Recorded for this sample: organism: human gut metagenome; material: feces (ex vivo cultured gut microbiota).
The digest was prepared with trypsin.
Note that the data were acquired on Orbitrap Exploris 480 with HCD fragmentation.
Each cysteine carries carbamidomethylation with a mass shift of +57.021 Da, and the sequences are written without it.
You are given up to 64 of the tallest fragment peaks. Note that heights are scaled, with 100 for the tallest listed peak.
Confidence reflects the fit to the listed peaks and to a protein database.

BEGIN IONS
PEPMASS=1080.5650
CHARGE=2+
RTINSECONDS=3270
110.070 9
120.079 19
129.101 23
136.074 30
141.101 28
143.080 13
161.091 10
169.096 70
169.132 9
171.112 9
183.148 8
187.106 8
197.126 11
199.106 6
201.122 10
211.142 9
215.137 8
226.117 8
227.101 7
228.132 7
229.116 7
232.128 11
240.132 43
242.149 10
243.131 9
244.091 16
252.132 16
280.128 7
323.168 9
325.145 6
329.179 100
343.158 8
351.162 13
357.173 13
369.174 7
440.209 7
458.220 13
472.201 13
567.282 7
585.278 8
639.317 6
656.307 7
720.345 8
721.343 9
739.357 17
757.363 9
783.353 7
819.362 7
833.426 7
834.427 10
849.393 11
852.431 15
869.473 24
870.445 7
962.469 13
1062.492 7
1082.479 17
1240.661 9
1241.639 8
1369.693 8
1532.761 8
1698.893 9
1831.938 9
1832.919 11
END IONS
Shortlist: {"EVNELATILKEEYGIEPAAA": 0.90}
Mods: none | Formula: C96H154N22O34 | Calculated monoisotopic mass: 2159.0998 Da | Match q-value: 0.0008 | Neutral mass: 2159.115 Da | Specificity: one end was not made by the enzyme | Residues whose order the peaks leave open: E1-V2, L9-E11, G14-I15
Peaks accounted for:
161.091,y2
232.128,y3
329.179,y4
458.220,y5
229.116,b2
343.158,b3
472.201,b4
585.278,b5
656.307,b6
757.363,b7
870.445,b8
1240.661,b11
1369.693,b12
1532.761,b13
1831.938,b16
143.080,y2-H2O
440.209,y5-H2O
325.145,b3-H2O
567.282,b5-H2O
739.357,b7-H2O
852.431,b8-H2O
201.122,a2
240.132,internal PAA
357.173,internal NEL
369.174,internal EPAA
136.074,imm(Y)